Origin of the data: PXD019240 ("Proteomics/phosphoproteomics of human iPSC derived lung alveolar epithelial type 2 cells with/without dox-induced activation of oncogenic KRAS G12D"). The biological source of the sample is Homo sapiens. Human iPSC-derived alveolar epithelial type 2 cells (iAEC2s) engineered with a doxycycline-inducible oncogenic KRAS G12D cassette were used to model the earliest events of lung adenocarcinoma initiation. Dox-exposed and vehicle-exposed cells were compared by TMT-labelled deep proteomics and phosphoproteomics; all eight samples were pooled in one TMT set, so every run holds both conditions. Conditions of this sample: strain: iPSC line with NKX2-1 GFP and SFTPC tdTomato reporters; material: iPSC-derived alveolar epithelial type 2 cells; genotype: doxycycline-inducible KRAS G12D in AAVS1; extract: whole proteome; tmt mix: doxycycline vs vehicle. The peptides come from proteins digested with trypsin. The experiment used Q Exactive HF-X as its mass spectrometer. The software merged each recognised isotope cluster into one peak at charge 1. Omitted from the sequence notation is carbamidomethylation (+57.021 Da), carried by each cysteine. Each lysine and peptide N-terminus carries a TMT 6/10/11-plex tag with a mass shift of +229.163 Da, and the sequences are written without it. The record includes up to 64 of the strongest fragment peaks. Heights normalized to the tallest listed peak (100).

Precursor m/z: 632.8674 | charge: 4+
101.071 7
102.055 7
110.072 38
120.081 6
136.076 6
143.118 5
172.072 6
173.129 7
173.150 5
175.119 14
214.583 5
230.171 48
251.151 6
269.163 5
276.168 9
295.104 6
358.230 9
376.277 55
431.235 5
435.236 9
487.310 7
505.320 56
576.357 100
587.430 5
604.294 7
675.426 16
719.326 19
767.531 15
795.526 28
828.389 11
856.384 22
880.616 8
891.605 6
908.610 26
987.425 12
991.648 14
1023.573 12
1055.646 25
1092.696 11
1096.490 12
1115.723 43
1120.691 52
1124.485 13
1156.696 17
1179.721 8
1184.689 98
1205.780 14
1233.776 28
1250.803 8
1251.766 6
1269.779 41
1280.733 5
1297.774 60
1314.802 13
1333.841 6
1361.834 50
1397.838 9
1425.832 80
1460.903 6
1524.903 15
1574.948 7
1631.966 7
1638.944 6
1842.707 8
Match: KAHLM[Oxidation]EIQVNGGTVAEK - very high
PTMs: oxidation on M5; Chemical formula: C102[13C]12H193N26[15N]3O32S; Calculated mass: 2527.4401 Da; Share of listed intensity explained: 74%; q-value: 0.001; Source protein: Large ribosomal subunit protein uL3 (RPL3, P39023); Protein positions: 177-193; Organism: Homo sapiens; Precursor neutral mass: 2527.440 Da
Assignments:
y3 576.357
b6 1184.689
b8 1425.832
b7 1297.774
y2 505.320
y1 376.277
b6-CH4SO 1120.691
b8-CH4SO 1361.834
whole tag 230.171
a7 1269.779
immonium H 110.072
b7-CH4SO 1233.776
b3 795.526
b4 908.610
b5 1055.646
a6 1156.696
y4 675.426
a3 767.531
b9 1524.903
b5-CH4SO 991.648
a8 1397.838
a4 880.616
b10-CH4SO 1574.948
immonium Q 101.071
b11-CH4SO 1631.966
immonium E 102.055
y2-H2O 487.310
b9-CH4SO 1460.903
int(HL) 251.151
int(NG) 172.072
b10 1638.944
b1 587.430